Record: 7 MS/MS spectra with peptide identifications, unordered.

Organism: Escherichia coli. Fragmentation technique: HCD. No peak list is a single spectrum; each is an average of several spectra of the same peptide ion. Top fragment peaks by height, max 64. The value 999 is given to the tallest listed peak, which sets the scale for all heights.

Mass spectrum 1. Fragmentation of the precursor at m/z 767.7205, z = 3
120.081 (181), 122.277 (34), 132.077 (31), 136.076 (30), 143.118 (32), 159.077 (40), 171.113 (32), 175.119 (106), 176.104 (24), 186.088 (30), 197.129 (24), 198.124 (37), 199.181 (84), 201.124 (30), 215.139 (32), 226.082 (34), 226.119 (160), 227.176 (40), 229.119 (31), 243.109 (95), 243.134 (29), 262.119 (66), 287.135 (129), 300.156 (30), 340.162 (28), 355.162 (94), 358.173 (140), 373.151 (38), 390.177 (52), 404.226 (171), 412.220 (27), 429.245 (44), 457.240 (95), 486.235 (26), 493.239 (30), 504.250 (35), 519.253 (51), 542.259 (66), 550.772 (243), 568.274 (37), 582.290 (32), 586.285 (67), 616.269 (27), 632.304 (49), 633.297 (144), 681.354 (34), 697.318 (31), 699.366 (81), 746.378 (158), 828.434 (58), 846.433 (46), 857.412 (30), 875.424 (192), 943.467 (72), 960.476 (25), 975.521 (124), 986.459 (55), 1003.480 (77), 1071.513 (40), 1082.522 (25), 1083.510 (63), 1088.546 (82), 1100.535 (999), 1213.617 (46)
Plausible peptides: {"TGQAVELFNQLPQELNDTQR": "99%"}
Stretches of unproven order: T1-G2, T18-Q19
Annotated peaks: 175.12 [y1], 404.23 [y3], 519.25 [y4], 633.30 [y5], 746.38 [y6], 875.42 [y7], 1003.48 [y8], 1100.54 [y9], 550.77 [y9^2+], 1213.62 [y10], 159.08 [b2], 287.14 [b3], 358.17 [b4], 457.24 [b5], 586.29 [b6], 699.37 [b7], 846.43 [b8], 960.48 [b9], 1088.55 [b10], 616.27 [y5-NH3], 857.41 [y7-H2O], 986.46 [y8-NH3], 493.24 [y8-H2O^2+], 1082.52 [y9-H2O], 1083.51 [y9-NH3], 542.26 [y9-NH3^2+], 340.16 [b4-H2O], 568.27 [b6-H2O], 681.35 [b7-H2O], 828.43 [b8-H2O], 1071.51 [b10-NH3], 429.25 [a5], 143.12 [int(AV-CO)], 171.11 [int(AV)], 186.09 [int(GQ)], 198.12 [int(PQ-CO)], 201.12 [int(VE-CO)], 215.14 [int(EL-CO)], 226.12 [int(PQ)], 229.12 [int(VE)], 243.11 [int(NQ)], 243.13 [int(EL)], 262.12 [int(FN)], 300.16 [int(AVE)], 355.16 [int(PQE)], 390.18 [int(FNQ)], 504.25 [int(ELFN)], 582.29 [int(PQELN)], 697.32 [int(PQELND)], 120.08 [Imm-F]

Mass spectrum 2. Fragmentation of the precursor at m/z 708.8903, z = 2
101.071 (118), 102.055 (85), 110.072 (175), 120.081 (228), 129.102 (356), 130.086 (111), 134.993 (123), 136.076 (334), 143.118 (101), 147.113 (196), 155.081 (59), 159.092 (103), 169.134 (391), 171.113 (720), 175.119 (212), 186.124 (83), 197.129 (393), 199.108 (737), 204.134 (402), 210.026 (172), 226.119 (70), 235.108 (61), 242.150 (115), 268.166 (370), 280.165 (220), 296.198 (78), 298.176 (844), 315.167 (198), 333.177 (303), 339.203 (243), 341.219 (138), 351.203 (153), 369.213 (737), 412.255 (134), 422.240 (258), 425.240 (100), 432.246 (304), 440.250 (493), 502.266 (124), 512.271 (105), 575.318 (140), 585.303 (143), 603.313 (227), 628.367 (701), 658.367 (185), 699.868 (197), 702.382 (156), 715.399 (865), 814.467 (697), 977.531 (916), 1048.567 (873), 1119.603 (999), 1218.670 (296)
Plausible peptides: {"TPVAAYVSPVVEGK": "99%"}
Stretches of unproven order: P9-V10
Annotated peaks: 147.11 [y1], 204.13 [y2], 333.18 [y3], 432.25 [y4], 628.37 [y6], 715.40 [y7], 814.47 [y8], 977.53 [y9], 1048.57 [y10], 1119.60 [y11], 1218.67 [y12], 658.37 [y13^2+], 199.11 [b2], 298.18 [b3], 369.21 [b4], 440.25 [b5], 603.31 [b6], 702.38 [b7], 129.10 [y1-H2O], 130.09 [y1-NH3], 186.12 [y2-H2O], 315.17 [y3-H2O], 280.17 [b3-H2O], 351.20 [b4-H2O], 422.24 [b5-H2O], 585.30 [b6-H2O], 171.11 [a2], 341.22 [a4], 412.26 [a5], 575.32 [a6], 169.13 [int(PV-CO)], 197.13 [int(PV)], 235.11 [int(AY)], 242.15 [int(VAA)], 268.17 [int(PVA)], 296.20 [int(PVV)], 339.20 [int(PVAA)], 425.24 [int(PVVE)], 502.27 [int(PVAAY)], 102.06 [Imm-E], 136.08 [Imm-Y]

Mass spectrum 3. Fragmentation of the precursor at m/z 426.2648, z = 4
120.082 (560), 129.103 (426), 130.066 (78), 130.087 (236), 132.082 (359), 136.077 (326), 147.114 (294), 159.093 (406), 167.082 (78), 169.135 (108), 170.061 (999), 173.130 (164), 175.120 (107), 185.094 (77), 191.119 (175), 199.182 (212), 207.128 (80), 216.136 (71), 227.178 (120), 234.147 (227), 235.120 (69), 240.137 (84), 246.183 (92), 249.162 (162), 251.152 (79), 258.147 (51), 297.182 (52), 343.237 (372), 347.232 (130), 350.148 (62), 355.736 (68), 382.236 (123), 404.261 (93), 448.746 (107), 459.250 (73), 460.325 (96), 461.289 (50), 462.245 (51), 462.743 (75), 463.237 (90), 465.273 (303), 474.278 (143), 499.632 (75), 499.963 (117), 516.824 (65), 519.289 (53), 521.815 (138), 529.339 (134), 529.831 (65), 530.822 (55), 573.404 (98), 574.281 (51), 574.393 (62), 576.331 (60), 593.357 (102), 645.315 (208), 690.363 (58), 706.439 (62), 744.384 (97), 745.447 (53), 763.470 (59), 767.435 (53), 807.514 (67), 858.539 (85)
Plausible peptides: {"SRIVHLGPSLLSVPVK": "99%"}
Source protein: Ubiquinone biosynthesis accessory factor UbiT (ubiT, P64599); Position in protein: 7-22; Protein's organism: Escherichia coli; Stretches of unproven order: S1-H5, P8-S9, S12-V13
Annotated peaks: 147.11 [y1], 246.18 [y2], 343.24 [y3], 529.34 [y5], 593.36 [b5], 297.18 [b5^2+], 706.44 [b6], 763.47 [b7], 382.24 [b7^2+], 474.28 [b9^2+], 530.82 [b10^2+], 129.10 [y1-H2O], 130.09 [y1-NH3], 576.33 [b5-NH3], 745.45 [b7-H2O], 465.27 [b9-H2O^2+], 521.82 [b10-H2O^2+]

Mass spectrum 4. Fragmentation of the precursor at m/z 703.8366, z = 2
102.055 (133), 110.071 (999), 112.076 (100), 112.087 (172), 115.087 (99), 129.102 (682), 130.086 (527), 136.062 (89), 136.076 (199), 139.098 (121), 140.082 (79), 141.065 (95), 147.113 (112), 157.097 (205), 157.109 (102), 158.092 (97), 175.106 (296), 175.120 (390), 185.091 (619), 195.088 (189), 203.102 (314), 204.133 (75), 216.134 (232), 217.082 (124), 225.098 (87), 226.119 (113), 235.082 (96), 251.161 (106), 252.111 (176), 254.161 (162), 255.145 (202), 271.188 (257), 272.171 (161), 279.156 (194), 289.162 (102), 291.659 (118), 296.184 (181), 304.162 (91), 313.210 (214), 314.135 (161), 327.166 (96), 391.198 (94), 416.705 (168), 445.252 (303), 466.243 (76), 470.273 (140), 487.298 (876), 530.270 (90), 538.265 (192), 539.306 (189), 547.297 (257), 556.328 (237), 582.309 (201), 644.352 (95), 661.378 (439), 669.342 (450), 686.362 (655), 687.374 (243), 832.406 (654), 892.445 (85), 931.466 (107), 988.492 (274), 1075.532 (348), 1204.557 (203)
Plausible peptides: {"TTESGVYSHGVNR": "99%"}
Source protein: 2,3-diketo-L-gulonate reductase (dlgD, P37672); Position in protein: 36-48; Protein's organism: Escherichia coli; Stretches of unproven order: G10-V11
Annotated peaks: 175.12 [y1], 289.16 [y2], 445.25 [y4], 582.31 [y5], 669.34 [y6], 832.41 [y7], 416.71 [y7^2+], 931.47 [y8], 466.24 [y8^2+], 988.49 [y9], 1075.53 [y10], 538.27 [y10^2+], 1204.56 [y11], 203.10 [b2], 157.11 [y1-H2O], 158.09 [y1-NH3], 185.09 [b2-H2O], 314.14 [b3-H2O], 175.11 [a2], 129.10 [int(GV-CO)], 157.10 [int(GV)], 195.09 [int(HG)], 217.08 [int(ES)], 225.10 [int(SH)], 102.06 [Imm-E], 110.07 [Imm-H], 112.09 [Imm-R-NH3], 136.08 [Imm-Y]

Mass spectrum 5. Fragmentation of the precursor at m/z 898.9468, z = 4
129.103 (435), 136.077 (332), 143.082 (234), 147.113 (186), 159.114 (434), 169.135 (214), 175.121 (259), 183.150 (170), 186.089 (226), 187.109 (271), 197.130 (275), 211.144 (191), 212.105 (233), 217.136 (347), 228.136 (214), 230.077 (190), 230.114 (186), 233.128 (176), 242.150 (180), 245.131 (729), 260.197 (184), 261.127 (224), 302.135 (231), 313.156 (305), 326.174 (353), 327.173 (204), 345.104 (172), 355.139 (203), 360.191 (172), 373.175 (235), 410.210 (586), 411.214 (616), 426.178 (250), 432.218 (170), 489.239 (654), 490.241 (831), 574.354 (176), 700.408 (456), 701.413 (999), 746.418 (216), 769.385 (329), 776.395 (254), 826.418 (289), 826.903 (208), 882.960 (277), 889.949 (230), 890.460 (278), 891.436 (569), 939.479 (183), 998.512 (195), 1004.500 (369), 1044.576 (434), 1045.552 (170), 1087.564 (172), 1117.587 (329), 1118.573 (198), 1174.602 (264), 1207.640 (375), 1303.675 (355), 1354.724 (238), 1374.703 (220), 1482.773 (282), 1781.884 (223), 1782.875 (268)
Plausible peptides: {"SVDAIN[Deamidated]AGQEAVVVLDQTPFYAESGGQVGDKGELK": "90%"}
Stretches of unproven order: S1-V2, I5-V14, L15-T18, P19-F20, G25-V28, G29-D30, K31-E33
Annotated peaks: 147.11 [y1], 260.20 [y2], 574.35 [y5], 746.42 [y7], 1087.56 [y11], 1174.60 [y12], 1303.68 [y13], 1374.70 [y14], 769.39 [y15^2+], 1781.88 [y17], 891.44 [y17^2+], 187.11 [b2], 302.14 [b3], 373.18 [b4], 1354.72 [b14], 129.10 [y1-H2O], 882.96 [y17-NH3^2+], 159.11 [a2], 327.17 [int(QTP)], 136.08 [Imm-Y], 1782.88 [y17 isotope]

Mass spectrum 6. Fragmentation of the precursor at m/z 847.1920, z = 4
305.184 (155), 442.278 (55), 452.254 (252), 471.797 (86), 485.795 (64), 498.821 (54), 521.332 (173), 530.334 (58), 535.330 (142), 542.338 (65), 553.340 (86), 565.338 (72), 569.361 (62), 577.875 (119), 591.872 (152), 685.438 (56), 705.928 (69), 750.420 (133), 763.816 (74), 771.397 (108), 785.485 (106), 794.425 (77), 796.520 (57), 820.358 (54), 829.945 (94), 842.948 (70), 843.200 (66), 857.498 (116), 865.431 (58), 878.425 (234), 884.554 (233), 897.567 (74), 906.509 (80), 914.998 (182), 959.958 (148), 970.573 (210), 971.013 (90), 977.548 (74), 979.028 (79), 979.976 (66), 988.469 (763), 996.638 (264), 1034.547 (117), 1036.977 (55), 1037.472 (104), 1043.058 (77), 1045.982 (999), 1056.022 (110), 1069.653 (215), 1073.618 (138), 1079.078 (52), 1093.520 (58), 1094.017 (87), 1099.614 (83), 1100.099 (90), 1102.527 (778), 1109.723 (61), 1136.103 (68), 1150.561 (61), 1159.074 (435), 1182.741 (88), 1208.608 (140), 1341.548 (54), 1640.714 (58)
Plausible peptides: {"SVSKKPMVLVILDGYGYREEQQDNAIFSAK": "90%"}
Stretches of unproven order: S1-K5, P6-V8, G16-D23, N24-A25, S28-K30
Annotated peaks: 305.18 [y3], 452.25 [y4], 565.34 [y5], 750.42 [y7], 878.43 [y15^2+], 959.96 [y16^2+], 988.47 [y17^2+], 1045.98 [y18^2+], 1102.53 [y19^2+], 1159.07 [y20^2+], 1208.61 [y21^2+], 530.33 [b5], 857.50 [b8], 485.80 [b9^2+], 1069.65 [b10], 535.33 [b10^2+], 1182.74 [b11], 591.87 [b11^2+], 705.93 [b13^2+], 1036.98 [y18-H2O^2+], 1037.47 [y18-NH3^2+], 1093.52 [y19-H2O^2+], 1094.02 [y19-NH3^2+], 1150.56 [y20-NH3^2+], 842.95 [parent-NH3^4+], 843.20 [parent-NH3^4+ isotope]

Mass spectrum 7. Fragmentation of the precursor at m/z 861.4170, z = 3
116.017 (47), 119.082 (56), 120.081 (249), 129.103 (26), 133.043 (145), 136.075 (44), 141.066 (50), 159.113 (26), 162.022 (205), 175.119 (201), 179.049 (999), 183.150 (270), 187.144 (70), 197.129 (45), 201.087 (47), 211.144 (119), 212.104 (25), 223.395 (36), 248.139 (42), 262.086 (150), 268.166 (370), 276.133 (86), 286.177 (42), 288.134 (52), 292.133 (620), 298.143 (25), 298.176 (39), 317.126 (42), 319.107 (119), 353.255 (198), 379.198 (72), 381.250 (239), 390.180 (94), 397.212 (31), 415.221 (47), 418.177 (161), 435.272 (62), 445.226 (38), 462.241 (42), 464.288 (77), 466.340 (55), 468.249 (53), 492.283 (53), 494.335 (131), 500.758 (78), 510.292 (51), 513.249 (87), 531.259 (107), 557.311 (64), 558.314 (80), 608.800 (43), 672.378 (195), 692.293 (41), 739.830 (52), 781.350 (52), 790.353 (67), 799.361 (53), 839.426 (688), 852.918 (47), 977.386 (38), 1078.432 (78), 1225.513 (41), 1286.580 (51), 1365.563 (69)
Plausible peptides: {"TC[Carbamidomethyl]GVLSEDDTFGTITIAEPIGIIC[Carbamidomethyl]": "90%"}
Source protein: Bifunctional aldehyde-alcohol dehydrogenase AdhE (adhE, P0A9Q7); Position in protein: 85-108; Protein's organism: Escherichia coli; Stretches of unproven order: T1-C2, S6-D9, G12-E18, P19-I20, G21-I22
Annotated peaks: 179.05 [y1], 292.13 [y2], 462.24 [y4], 672.38 [y6], 262.09 [b2], 319.11 [b3], 418.18 [b4], 531.26 [b5], 977.39 [b9], 1078.43 [b10], 1225.51 [b11], 513.25 [b5-H2O], 1365.56 [b13-H2O], 390.18 [a4], 268.17 [int(PIG)], 286.18 [int(TIA)], 298.14 [int(AEP)], 317.13 [int(C[Carbamidomethyl]GV)], 381.25 [int(PIGI)], 397.21 [int(EPIG)], 415.22 [int(TIAE)], 494.34 [int(PIGII)], 120.08 [Imm-F], 133.04 [Imm-C(cam)]